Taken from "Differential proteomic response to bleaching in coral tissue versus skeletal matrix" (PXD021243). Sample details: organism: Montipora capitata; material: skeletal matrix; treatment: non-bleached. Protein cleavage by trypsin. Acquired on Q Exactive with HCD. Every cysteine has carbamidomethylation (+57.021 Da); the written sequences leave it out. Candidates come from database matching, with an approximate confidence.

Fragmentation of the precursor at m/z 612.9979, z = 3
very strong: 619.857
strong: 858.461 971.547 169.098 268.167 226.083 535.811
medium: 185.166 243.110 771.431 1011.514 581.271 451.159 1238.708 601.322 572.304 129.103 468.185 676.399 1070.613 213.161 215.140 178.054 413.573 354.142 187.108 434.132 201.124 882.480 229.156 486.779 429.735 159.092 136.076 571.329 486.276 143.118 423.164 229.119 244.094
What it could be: {"EGQNIPQVISGLHAFAR": 0.90}
Modifications: none
Molecular formula: C81H129N25O24
Error: +4.2 ppm
Explained intensity: 26%
Backbone bonds with an ion: 5 of 16
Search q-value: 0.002
Neutral mass: 1835.972 Da
Peptide ends: one end was not made by the enzyme
Fragment assignments:
429.735	y8(2+)
486.276	y9(2+)
486.779	y9(2+) isotope
535.811	y10(2+)
601.322	y5
771.431	y7
858.461	y8
971.547	y9
1070.613	y10